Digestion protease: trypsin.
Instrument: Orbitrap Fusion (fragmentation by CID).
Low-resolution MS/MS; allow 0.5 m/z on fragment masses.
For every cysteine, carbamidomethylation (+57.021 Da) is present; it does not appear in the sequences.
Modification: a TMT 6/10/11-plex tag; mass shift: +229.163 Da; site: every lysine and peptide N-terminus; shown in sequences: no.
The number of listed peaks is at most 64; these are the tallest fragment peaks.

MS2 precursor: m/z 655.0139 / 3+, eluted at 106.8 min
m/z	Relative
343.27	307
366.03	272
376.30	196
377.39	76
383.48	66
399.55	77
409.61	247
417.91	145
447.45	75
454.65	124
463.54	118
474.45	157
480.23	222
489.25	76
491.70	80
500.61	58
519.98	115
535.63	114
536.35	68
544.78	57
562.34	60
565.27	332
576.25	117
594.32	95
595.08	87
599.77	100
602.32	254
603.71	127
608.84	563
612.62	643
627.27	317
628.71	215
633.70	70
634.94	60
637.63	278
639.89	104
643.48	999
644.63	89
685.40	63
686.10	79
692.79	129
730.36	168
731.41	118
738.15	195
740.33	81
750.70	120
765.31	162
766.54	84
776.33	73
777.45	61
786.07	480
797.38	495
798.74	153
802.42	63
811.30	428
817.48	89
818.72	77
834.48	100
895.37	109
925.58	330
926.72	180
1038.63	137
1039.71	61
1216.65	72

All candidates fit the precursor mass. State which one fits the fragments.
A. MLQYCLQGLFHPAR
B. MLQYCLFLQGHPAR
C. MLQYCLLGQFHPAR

Choice A (MLQYCLQGLFHPAR).

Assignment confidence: 99%
Annotation:
mz,ion
343.27,y3+
399.55,y7++
463.54,y8++
474.45,b2+
480.23,y4+
519.98,y9++ or b6++
599.77,y10++
602.32,b3+
612.62,b8++
627.27,y5+
740.33,y6+
765.31,b4+
797.38,y7+
811.30,b11++
895.37,b13++
925.58,y8+ or b5+
1038.63,y9+ or b6+